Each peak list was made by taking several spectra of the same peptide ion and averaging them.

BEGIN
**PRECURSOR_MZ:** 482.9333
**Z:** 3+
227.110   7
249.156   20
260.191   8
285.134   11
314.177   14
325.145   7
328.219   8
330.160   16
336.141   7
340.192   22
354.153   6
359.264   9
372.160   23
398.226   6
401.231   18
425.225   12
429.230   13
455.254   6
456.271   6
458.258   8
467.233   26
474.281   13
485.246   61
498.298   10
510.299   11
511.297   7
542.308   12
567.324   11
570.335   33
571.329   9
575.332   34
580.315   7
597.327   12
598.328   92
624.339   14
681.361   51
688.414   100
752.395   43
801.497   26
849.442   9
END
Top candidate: HFSLLPAGGGGILAH
How sure: 99%
Mods: none; Share of listed intensity explained: 56%; Backbone bonds with an ion: 11 of 14; Stretches of unproven order: H1-F2, G11-I12, A14-H15
Assigned peaks: y2 227.110; b2 285.134; y3 340.192; b3-H2O 354.153; b3 372.160; y10 2+ 425.225; b4-H2O 467.233; b4 485.246; y5 510.299; y5 isotope 511.297; y6 567.324; a5 570.335; a5 isotope 571.329; b5-H2O 580.315; b5 598.328; y7 624.339; y8 681.361; y9 752.395; y10 849.442

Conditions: The biological material was derived from Zea mays. Peptide fragmentation: CID.